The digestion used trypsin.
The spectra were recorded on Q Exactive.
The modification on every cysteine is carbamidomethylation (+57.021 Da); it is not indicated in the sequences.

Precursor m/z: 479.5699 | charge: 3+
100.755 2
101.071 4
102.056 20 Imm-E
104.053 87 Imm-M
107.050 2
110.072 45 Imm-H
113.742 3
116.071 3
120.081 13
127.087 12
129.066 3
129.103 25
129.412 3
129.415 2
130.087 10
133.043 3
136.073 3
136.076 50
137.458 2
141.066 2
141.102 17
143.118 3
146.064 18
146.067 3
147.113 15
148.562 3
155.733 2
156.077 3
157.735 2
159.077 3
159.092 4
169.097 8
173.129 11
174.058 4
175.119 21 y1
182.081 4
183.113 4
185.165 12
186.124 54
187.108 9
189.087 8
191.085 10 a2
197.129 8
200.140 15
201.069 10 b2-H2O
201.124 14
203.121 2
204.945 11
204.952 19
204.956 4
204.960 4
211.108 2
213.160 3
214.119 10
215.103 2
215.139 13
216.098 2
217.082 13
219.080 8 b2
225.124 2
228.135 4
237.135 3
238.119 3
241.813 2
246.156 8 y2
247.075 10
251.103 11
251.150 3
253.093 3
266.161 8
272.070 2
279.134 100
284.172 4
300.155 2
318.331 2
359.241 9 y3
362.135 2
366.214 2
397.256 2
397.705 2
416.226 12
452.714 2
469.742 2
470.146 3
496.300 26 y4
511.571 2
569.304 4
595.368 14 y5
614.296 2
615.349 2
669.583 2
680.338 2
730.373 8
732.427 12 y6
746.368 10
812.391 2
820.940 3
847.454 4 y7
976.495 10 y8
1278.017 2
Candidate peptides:
1. MSEIEDHVHLAR [99%]
PTMs: none
Error: +0.1 ppm
Cleavages seen: 9 of 11
Order taken from the database: M1-S2, E3-I4